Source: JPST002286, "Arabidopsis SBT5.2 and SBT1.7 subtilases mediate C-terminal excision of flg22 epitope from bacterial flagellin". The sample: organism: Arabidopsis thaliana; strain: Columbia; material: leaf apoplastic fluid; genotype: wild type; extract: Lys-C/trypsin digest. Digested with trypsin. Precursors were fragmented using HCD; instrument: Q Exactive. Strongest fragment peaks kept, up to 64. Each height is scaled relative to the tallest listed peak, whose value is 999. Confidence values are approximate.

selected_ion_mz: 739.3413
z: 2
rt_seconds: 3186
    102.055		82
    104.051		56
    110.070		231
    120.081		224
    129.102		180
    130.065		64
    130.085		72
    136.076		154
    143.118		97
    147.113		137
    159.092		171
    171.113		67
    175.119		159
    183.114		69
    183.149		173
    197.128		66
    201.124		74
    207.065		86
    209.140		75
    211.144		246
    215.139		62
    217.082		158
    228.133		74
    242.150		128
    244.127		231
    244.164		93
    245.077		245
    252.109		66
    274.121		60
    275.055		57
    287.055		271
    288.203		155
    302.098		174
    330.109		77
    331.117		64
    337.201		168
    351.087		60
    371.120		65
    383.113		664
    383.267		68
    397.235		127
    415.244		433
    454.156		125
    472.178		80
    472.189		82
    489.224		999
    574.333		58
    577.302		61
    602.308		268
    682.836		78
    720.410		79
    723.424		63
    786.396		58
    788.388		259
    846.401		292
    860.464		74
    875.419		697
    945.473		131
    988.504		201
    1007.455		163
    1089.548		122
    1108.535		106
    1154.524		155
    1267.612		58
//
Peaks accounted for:
m/z 175.119: y1+
m/z 489.224: y4+
m/z 602.308: y5+
m/z 788.388: y6+
m/z 875.419: y7+
m/z 988.504: y8+
m/z 1089.548: y9+
m/z 245.077: b2+
m/z 302.098: b3+
m/z 371.120: b4-H2O+
m/z 217.082: a2+
m/z 102.055: imm(E)
m/z 159.092: imm(W)
Leading candidate: DEGSTISWIPC(cam)GR
How sure: 99%
Close rivals: none in contention
Mods: carbamidomethylation on C11
Theoretical neutral mass: 1476.6667 Da
Share of listed intensity explained: 35%
Bonds covered: 9 of 12
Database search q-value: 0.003
Measured neutral mass: 1476.668 Da
Peptide ends: one end was not made by the enzyme